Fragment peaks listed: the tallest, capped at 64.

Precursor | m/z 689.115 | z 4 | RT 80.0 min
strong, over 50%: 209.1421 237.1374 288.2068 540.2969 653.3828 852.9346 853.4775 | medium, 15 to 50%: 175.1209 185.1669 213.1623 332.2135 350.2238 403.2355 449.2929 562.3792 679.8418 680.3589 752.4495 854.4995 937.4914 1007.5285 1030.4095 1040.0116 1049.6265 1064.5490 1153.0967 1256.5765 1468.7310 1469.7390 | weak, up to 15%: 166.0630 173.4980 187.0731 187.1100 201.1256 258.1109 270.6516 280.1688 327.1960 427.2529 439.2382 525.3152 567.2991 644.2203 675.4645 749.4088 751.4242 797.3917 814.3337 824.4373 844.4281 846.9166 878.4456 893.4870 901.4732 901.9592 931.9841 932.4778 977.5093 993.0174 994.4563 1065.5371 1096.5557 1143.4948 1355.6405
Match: HVIVLLTDGLH[Oxidation]NM[Oxidation]GGDPVTVIHDIR, probability 70%
Interpreted peaks: 175.12 is y1, 185.17 is int VI-CO, 201.13 is int VT, 209.14 is a2, 213.16 is int VI, 237.14 is b2, 270.65 is y4^2, 288.21 is y2, 327.20 is y5^2, 332.21 is b3-H2O, 350.22 is b3, 403.24 is y3, 427.25 is y7^2, 449.29 is b4, 525.32 is y9^2, 540.30 is y4, 562.38 is b5, 653.38 is y5, 675.46 is b6, 752.45 is y6, 844.43 is b16-NH3^2, 846.92 is y15^2, 852.93 is b16^2, 931.98 is y17^2, 932.48 is y17^2 13C, 993.02 is b19-NH3^2, 1040.01 is y19^2, 1049.63 is y9, 1096.56 is y20^2, 1153.10 is y21^2

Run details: Biological source: Sus scrofa. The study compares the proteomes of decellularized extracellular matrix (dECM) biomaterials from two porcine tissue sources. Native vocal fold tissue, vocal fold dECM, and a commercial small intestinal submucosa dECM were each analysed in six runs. Experimental condition: material: small intestinal submucosa; treatment: decellularized (commercial). Digestion enzyme: trypsin. The data come from Orbitrap Fusion.